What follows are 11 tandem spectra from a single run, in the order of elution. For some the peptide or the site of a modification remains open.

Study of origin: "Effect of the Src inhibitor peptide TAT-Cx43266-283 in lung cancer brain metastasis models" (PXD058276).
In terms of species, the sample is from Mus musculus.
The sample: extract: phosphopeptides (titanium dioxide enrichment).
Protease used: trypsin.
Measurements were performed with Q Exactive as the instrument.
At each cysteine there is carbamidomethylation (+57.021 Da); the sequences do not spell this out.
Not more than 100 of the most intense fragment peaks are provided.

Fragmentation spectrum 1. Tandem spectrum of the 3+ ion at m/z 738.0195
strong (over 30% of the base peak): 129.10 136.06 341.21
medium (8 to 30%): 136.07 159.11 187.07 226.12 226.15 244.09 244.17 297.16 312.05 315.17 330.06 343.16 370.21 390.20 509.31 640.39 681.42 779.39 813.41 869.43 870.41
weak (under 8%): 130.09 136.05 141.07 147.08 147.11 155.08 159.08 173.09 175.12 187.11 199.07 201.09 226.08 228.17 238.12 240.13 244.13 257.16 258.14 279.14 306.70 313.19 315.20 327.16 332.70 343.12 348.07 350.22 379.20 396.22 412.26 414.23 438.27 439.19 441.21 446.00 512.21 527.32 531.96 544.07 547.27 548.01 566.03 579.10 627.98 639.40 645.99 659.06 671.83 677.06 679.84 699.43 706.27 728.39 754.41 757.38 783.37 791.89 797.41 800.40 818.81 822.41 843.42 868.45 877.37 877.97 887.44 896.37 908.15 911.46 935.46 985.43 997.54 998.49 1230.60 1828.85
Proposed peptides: {"ADGVKPQTNSTKN(+0.98)SSAIT(+79.97)SPK": "90%"}
Modified residues: deamidation on N13 and phosphorylation on T18
Monoisotopic mass: 2211.0420 Da
From protein: Calcium/calmodulin-dependent protein kinase type II subunit beta (Camk2b, P28652)
Protein's organism: Mus musculus
Matched peaks: 129.10: y1-H2O, 130.09: y1-NH3, 147.11: y1, 159.08: a2, 187.07: b2, 226.08: b3-H2O, 226.15: y2-H2O, 244.09: b3, 244.17: y2, 313.19: y3-H2O, 315.17: a4, 327.16: int. PQT, 343.16: b4, 390.20: b8-H2O 2+, 414.23: y4-H3PO4, 441.21: int. PQTN, 512.21: y4, 527.32: y5-H3PO4, 671.83: b13 2+, 779.39: b8-H2O, 783.37: y7, 797.41: b8, 822.41: y16-H3PO4 2+, 870.41: y8, 887.44: y9-H3PO4, 911.46: b9, 935.46: y17 2+, 985.43: y9, 998.49: b10

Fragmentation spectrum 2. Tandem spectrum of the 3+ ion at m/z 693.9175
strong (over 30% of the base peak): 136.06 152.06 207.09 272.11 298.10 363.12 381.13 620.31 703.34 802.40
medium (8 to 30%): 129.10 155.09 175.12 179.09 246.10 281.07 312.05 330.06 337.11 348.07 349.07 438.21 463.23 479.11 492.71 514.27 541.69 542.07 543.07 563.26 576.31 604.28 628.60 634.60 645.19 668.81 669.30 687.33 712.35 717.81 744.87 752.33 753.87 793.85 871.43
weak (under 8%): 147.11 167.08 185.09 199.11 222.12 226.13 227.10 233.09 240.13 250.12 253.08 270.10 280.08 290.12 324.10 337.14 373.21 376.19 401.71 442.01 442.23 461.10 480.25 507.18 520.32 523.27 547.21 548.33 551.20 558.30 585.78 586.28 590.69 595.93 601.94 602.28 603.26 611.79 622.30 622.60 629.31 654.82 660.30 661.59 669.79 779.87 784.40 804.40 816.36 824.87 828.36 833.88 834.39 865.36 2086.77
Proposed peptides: {"HCT(+79.97)PS(+79.97)PDRS(+79.97)PELSSNR": "99%"}
Modified residues: phosphorylation on T3, phosphorylation on S5 and phosphorylation on S9
Monoisotopic mass: 2078.7320 Da
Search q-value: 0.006
From protein: RNA-binding protein 15 (Rbm15, Q0VBL3)
Protein's organism: Mus musculus
Matched peaks: 175.12: y1, 270.10: a2, 280.08: b2-H2O, 298.10: b2, 376.19: y3, 381.13: b3-H3PO4, 401.71: y7 2+, 461.10: b3-H2O, 463.23: y4, 479.11: b3, 507.18: b8-H3PO4 2+, 514.27: y9-H3PO4 2+, 558.30: y5-H2O, 563.26: y9 2+, 576.31: y5, 590.69: b9-H3PO4 2+, 620.31: y11-H3PO4 2+, 645.19: b5-H3PO4, 669.30: y11 2+, 687.33: y6-H2O, 752.33: y13-H3PO4 2+, 784.40: y7-H2O, 802.40: y7, 871.43: y8-H3PO4

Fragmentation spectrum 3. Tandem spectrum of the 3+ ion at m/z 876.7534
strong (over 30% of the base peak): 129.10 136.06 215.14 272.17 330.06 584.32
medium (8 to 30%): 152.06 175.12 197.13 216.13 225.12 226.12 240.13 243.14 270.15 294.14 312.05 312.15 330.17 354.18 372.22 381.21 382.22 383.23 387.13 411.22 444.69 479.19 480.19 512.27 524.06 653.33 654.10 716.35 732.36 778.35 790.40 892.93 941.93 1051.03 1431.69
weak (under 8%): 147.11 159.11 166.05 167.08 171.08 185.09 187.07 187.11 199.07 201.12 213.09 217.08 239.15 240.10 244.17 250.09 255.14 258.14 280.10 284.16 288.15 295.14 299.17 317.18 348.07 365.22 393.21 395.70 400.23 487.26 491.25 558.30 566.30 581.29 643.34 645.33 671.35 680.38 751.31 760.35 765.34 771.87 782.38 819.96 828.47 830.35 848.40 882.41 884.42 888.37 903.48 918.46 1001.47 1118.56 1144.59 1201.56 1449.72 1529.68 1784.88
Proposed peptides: {"ELSVTSKPQQPSESQLHS(+79.97)PSQPR isolated at M+1": "99%"}
Modified residues: phosphorylation on S18
Monoisotopic mass: 2626.2388 Da
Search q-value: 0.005
From protein: Transcription termination factor 2 (Ttf2, Q5NC05)
Protein's organism: Mus musculus
Matched peaks: 175.12: y1, 215.14: a2, 225.12: b2-H2O, 243.14: b2, 255.14: y2-NH3, 270.15: int. SVT-H2O, 272.17: y2, 288.15: int. SVT, 299.17: int. TSK-H2O, 312.15: b3-H2O, 317.18: int. TSK, 330.17: b3, 354.18: int. PQQ, 395.70: y7-H3PO4 2+, 400.23: y3, 411.22: b4-H2O, 444.69: y7 2+, 487.26: y4, 512.27: b5-H2O, 566.30: y5-H2O, 584.32: y5, 653.33: y6-H3PO4, 716.35: y13-H3PO4 2+, 751.31: y6, 765.34: y13 2+, 790.40: y7-H3PO4, 888.37: y7, 892.93: y16-H3PO4 2+, 903.48: y8-H3PO4, 941.93: y16 2+, 1001.47: y8, 1051.03: y19-H3PO4 2+, 1118.56: y10-H3PO4, 1431.69: y13-H3PO4, 1529.68: y13, 1784.88: y16-H3PO4

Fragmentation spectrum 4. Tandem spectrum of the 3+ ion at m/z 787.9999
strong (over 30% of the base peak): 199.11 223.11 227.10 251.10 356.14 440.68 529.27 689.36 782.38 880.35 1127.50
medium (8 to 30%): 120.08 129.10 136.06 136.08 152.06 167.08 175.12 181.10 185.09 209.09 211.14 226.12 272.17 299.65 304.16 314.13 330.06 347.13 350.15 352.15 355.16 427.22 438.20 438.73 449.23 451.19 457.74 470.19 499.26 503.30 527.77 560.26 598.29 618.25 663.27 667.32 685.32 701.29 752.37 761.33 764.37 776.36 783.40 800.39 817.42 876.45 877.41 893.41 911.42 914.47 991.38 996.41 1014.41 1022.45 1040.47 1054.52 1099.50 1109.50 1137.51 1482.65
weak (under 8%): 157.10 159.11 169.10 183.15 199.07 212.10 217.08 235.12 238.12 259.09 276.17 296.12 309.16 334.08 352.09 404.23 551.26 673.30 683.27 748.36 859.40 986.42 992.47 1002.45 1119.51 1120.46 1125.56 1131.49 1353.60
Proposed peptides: {"SYTPDHPSELPEEPSS(+79.97)PQER": "98%"}
Modified residues: phosphorylation on S16
Monoisotopic mass: 2360.9798 Da
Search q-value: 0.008
From protein: Microtubule-associated protein 2 (Map2, P20357)
Protein's organism: Mus musculus
Matched peaks: 136.08: imm Y, 157.10: int. PS-CO, 167.08: int. PS-H2O, 175.12: y1, 181.10: int. TP-H2O, 183.15: int. LP-CO, 185.09: int. PS, 199.07: int. SE-H2O, 199.11: int. TP, 209.09: int. PE-H2O, 211.14: int. LP, 217.08: int. SE, 223.11: a2, 226.12: int. PQ, 227.10: int. PE, 235.12: int. HP, 251.10: b2, 259.09: int. EE, 296.12: int. TPD-H2O, 299.65: y5-H3PO4 2+, 304.16: y2, 314.13: int. TPD, 334.08: int. PSS(+79.97)-H2O, 350.15: int. PDH, 352.09: int. PSS(+79.97), 352.15: b3, 355.16: int. PQE, 356.14: int. PEE, 427.22: int. PSEL, 440.68: y7 2+, 451.19: int. TPDH, 529.27: y4, 598.29: y5-H3PO4, 618.25: y10 2+, 663.27: int. PDHPSE, 673.30: a6, 683.27: b6-H2O, 685.32: y6-H3PO4, 701.29: b6, 782.38: y7-H3PO4, 880.35: y7, 911.42: y8-H3PO4, 986.42: a9, 991.38: y8-H2O, 996.41: b9-H2O, 1014.41: b9, 1040.47: y9-H3PO4, 1099.50: a10, 1109.50: b10-H2O, 1127.50: b10, 1137.51: y10-H3PO4, 1353.60: b12, 1482.65: b13

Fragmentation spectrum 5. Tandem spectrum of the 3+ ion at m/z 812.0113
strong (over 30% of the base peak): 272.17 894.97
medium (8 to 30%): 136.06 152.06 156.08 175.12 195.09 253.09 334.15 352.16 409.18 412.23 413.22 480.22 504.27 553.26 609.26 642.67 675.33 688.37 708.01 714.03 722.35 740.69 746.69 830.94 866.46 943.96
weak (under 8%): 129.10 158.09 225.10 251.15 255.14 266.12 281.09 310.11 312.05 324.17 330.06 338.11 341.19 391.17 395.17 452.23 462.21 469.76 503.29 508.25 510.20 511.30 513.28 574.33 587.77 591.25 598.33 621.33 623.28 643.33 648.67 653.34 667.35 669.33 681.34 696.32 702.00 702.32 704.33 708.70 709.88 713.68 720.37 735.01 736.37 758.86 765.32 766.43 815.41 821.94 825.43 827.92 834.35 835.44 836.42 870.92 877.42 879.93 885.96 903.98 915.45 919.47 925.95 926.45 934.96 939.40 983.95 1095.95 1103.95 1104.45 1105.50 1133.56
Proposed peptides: {"VDHGAEIITQS(+79.97)PSRS(+79.97)SVAS(+79.97)PR": "60%", "VDHGAEIITQS(+79.97)PS(+79.97)RSSVAS(+79.97)PR": "20%", "VDHGAEIITQS(+79.97)PSRSS(+79.97)VAS(+79.97)PR": "5%", "VDHGAEIIT(+79.97)QSPSRS(+79.97)SVAS(+79.97)PR": "5%"}
Too few site-determining ions to place the modification firmly.
From protein: Microtubule-associated protein 2 (Map2, P20357)
Protein's organism: Mus musculus
Matched peaks (top candidate): 158.09: y1-NH3, 175.12: y1, 255.14: y2-NH3, 266.12: int. HGA, 272.17: y2, 310.11: int. DHG, 324.17: a3, 334.15: b3-H2O, 338.11: int. VAS(+79.97), 341.19: y3-H3PO4, 352.16: b3, 391.17: b4-H2O, 395.17: int. HGAE, 409.18: b4, 412.23: y4-H3PO4, 452.23: a5, 462.21: b5-H2O, 480.22: b5, 510.20: y4, 511.30: y5-H3PO4, 553.26: y10-H3PO4 2+, 591.25: b6-H2O, 598.33: y6-H3PO4, 609.26: b6, 696.32: y6, 704.33: b7-H2O, 722.35: b7, 765.32: y7-H3PO4, 835.44: b8, 1105.50: y10-H3PO4, 1133.56: b11-H3PO4

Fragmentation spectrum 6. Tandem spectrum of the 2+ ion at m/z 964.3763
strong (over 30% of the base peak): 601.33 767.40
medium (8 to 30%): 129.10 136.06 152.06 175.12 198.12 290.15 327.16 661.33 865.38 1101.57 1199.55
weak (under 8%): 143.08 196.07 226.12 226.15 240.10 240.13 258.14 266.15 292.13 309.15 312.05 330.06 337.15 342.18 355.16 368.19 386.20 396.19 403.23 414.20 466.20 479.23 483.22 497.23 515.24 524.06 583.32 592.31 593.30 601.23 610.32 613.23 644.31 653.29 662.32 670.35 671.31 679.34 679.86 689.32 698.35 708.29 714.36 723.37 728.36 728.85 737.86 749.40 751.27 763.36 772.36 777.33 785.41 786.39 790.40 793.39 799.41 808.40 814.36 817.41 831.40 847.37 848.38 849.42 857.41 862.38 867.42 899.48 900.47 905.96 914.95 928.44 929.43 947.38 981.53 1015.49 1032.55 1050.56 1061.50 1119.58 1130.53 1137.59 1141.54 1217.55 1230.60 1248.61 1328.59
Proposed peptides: {"T(+79.97)SSKES(+79.97)SPVPS(+79.97)PTLDR": "25%", "TSS(+79.97)KES(+79.97)SPVPS(+79.97)PTLDR": "25%", "TS(+79.97)SKES(+79.97)SPVPS(+79.97)PTLDR": "25%", "T(+79.97)SSKESS(+79.97)PVPS(+79.97)PTLDR": "5%"}
Too few site-determining ions to place the modification firmly.
From protein: Spectrin beta chain, non-erythrocytic 1 (Sptbn1, Q62261)
Protein's organism: Mus musculus
Matched peaks (top candidate): 175.12: y1, 240.13: int. KE-H2O, 258.14: int. KE, 290.15: y2, 386.20: b4-H3PO4, 403.23: y3, 515.24: b5-H3PO4, 583.32: y5-H2O, 601.33: y5, 613.23: b5, 670.35: y6-H3PO4, 767.40: y7-H3PO4, 847.37: y7-H2O, 865.38: y7, 1050.56: y10-H3PO4, 1061.50: y9, 1130.53: y10-H2O, 1217.55: y11-H3PO4

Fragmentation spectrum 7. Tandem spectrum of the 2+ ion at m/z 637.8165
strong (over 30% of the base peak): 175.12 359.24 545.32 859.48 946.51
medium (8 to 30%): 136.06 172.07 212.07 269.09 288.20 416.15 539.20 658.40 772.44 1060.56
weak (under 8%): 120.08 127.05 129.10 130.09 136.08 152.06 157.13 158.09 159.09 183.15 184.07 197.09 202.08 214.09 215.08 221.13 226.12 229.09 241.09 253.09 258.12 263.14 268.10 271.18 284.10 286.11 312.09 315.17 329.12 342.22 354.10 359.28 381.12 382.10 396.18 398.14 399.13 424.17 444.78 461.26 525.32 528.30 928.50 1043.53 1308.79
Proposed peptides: {"(+43.01)-GNNSSNIWALR": "85%"}
Modified residues: carbamylation on the N-terminus
Monoisotopic mass: 1273.6163 Da
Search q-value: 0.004
From protein: Beta-adducin (Add2, Q9QYB8)
Protein's organism: Mus musculus
Matched peaks: 158.09: y1-NH3, 159.09: imm W, 175.12: y1, 184.07: int. NS-H2O, 202.08: int. NS, 215.08: b2, 229.09: int. NN, 271.18: y2-NH3, 288.20: y2, 312.09: b3-NH3, 329.12: b3, 342.22: y3-NH3, 359.24: y3, 398.14: b4-H2O, 399.13: b4-NH3, 416.15: b4, 545.32: y4, 658.40: y5, 772.44: y6, 859.48: y7, 928.50: y8-H2O, 946.51: y8, 1043.53: y9-NH3, 1060.56: y9

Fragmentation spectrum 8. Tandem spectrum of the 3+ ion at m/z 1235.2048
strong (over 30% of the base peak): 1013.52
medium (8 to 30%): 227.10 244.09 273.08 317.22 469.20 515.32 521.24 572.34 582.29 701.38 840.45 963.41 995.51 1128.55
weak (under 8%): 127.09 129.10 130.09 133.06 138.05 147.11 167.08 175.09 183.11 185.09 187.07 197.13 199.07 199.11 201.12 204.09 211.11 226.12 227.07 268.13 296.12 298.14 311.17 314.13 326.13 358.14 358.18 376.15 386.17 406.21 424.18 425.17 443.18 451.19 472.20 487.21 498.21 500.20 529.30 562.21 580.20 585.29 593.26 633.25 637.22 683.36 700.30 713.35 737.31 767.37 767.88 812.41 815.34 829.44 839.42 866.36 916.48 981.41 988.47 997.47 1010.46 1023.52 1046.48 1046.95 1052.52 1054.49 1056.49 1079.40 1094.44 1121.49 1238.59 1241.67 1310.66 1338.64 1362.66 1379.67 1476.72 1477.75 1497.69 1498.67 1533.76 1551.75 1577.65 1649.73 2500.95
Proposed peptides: {"EVDPSTGELQS(+79.97)LQM(+15.99)PESEGPSS(+79.97)LDPSQEGPTGLK isolated at M+1": "70%", "EVDPSTGELQS(+79.97)LQM(+15.99)PESEGPS(+79.97)SLDPSQEGPTGLK isolated at M+1": "10%"}
Too few site-determining ions to place the modification firmly.
Matched peaks (top candidate): 129.10: y1-H2O, 130.09: y1-NH3, 147.11: y1, 167.08: int. PS-H2O, 185.09: int. PS, 187.07: int. GE, 199.11: int. PT, 201.12: a2, 211.11: b2-H2O, 227.10: int. PE, 296.12: int. PES-H2O, 314.13: int. PES, 317.22: y3, 326.13: b3-H2O, 406.21: y8-H2O 2+, 443.18: int. PESE, 472.20: int. PSTGE, 500.20: int. PESEG, 515.32: y5, 572.34: y6, 580.20: int. PSS(+79.97)LD, 585.29: int. PSTGEL, 701.38: y7, 812.41: y8-NH3, 815.34: b8, 829.44: y8, 916.48: y9, 995.51: y10-H2O, 997.47: y20-H3PO4 2+, 1013.52: y10, 1046.48: y20 2+, 1056.49: b10, 1128.55: y11, 1238.59: b12-H3PO4, 1310.66: y13-H3PO4, 1551.75: y16-H3PO4, 1649.73: y16

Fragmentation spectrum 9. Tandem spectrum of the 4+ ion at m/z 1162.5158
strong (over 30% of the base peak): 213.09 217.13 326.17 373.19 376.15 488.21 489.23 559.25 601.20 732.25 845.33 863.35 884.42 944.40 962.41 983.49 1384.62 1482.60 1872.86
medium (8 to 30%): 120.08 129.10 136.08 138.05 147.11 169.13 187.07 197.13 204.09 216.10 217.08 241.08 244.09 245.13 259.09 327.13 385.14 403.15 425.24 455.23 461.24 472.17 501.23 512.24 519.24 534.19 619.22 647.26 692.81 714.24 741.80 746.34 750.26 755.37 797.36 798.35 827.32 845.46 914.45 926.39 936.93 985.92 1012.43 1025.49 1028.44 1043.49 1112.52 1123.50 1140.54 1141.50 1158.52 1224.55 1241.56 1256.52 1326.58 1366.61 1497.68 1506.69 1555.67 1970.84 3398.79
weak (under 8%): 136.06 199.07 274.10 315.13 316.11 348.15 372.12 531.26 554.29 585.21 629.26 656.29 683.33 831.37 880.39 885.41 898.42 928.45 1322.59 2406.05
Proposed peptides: {"SESGEEMLVP(+15.99)FQDAPVEVEENTELPDYLPEDES(+79.97)PTKEQDK isolated at M+1": "55%", "SESGEEMLVPFQDAP(+15.99)VEVEENTELPDYLPEDES(+79.97)PTKEQDK isolated at M+1": "30%"}
Too few site-determining ions to place the modification firmly.
From protein: Armadillo repeat-containing protein 1 (Armc1, Q9D7A8)
Protein's organism: Mus musculus
Matched peaks (top candidate): 120.08: imm F, 129.10: y1-H2O, 136.08: imm Y, 147.11: y1, 169.13: int. PV-CO, 187.07: int. GE, 197.13: int. PV, 199.07: b2-H2O, 213.09: int. PD, 216.10: int. NT, 217.08: b2, 241.08: int. EE-H2O, 244.09: int. QD, 259.09: int. EE, 274.10: int. ESG, 315.13: int. QDA, 316.11: int. GEE, 326.17: int. PVE, 376.15: int. PDY, 403.15: int. ESGE, 425.24: int. PVEV, 472.17: b5-H2O, 501.23: y4-H2O, 519.24: y4, 554.29: int. PVEVE, 601.20: b6-H2O, 619.22: b6, 683.33: int. PVEVEE, 692.81: y12-H3PO4 2+, 732.25: b7-H2O, 741.80: y12 2+, 750.26: b7, 798.35: y13 2+, 845.33: b8-H2O, 863.35: b8, 914.45: y8-H3PO4, 936.93: y16-H3PO4 2+, 944.40: b9-H2O, 962.41: b9, 985.92: y16 2+, 1012.43: y8, 1043.49: y9-H3PO4, 1141.50: y9, 1158.52: y10-H3PO4, 1256.52: y10, 1384.62: y12-H3PO4, 1482.60: y12, 1497.68: y13-H3PO4, 1506.69: y26-H3PO4 2+, 1555.67: y26 2+, 1872.86: y16-H3PO4, 1970.84: y16

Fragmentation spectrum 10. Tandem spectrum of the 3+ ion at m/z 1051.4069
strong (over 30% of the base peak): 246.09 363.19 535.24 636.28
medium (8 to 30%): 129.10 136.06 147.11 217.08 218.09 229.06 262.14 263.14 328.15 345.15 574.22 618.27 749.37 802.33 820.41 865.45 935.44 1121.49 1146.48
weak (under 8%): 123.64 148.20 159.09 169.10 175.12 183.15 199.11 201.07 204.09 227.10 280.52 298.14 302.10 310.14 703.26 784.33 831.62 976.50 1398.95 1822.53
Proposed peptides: {"MNVPET(+79.97)MN(+0.98)EVLDMSDDEGEDAITGDTDK": "80%", "MNVPETMNEVLDMS(+79.97)DDEGEDAITGDTDK isolated at M+1": "5%"}
Matched peaks (top candidate): 129.10: y1-H2O, 147.11: y1, 199.11: int. PE-CO, 217.08: int. DT, 218.09: a2, 227.10: int. PE, 229.06: b2-NH3, 246.09: b2, 262.14: y2, 302.10: int. DEG, 345.15: b3, 363.19: y3, 535.24: y5, 618.27: y6-H2O, 636.28: y6, 749.37: y7, 784.33: y15 2+, 820.41: y8, 935.44: y9, 1121.49: y11

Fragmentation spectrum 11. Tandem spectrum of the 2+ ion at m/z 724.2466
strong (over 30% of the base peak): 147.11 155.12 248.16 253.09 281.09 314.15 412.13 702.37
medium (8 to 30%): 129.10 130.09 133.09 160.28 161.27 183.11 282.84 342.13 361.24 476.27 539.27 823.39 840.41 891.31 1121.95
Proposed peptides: {"S(+79.97)LMS(+79.97)S(+79.97)PEDLTK": "95%"}
Modified residues: phosphorylation on S1, phosphorylation on S4 and phosphorylation on S5
Monoisotopic mass: 1446.4792 Da
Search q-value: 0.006
From protein: Microtubule-associated protein 1B (Map1b, P14873)
Protein's organism: Mus musculus
Matched peaks: 129.10: y1-H2O, 130.09: y1-NH3, 147.11: y1, 183.11: b2-H3PO4, 248.16: y2, 253.09: a2, 281.09: b2, 314.15: b3-H3PO4, 342.13: int. PED, 361.24: y3, 412.13: b3, 476.27: y4, 702.37: y6